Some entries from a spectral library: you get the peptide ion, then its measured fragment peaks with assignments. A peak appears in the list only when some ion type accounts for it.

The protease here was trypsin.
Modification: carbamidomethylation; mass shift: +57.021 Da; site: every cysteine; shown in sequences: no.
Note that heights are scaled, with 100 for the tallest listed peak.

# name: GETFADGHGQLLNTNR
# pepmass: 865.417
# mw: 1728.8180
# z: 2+
#mz	abundance [%]	label
120.081	8	imm. F
175.119	25	y1
187.072	14	b2
221.129	13	int TF-CO
249.124	7	int TF
270.108	12	b3-H2O
288.119	13	b3
504.251	29	y4
617.337	29	y5
730.428	6	y6
898.477	8	y8-NH3
915.501	100	y8
1052.566	8	y9
1109.589	8	y10
1224.612	39	y11
Confidence: near certain